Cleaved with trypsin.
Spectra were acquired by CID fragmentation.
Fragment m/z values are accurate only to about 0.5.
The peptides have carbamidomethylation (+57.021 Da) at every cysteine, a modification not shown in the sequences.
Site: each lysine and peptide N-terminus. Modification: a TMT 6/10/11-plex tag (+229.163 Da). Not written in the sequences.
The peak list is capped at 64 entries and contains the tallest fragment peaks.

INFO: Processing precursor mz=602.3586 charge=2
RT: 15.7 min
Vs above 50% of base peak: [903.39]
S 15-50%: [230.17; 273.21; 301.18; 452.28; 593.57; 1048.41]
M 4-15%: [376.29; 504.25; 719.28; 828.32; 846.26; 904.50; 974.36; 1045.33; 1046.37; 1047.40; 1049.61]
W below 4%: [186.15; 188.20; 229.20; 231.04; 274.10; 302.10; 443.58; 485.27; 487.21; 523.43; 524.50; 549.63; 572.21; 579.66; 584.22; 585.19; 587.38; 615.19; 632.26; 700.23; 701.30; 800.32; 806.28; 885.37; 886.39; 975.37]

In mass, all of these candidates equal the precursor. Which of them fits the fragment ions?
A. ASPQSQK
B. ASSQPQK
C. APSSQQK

(C)
Matches (b and y ions) = 9 for A, 7 for B and 12 for C.

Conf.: 0.99
Identified fragments:
  903.39 y6
  301.18 b1
  593.57 prec-H2O(2+)
  452.28 y6(2+)
  273.21 a1
  904.50 y6 iso1
  376.29 y1
  504.25 y2
  828.32 b6
  719.28 y4
  572.21 b4
  632.26 y3
  700.23 b5
  806.28 y5
  485.27 b3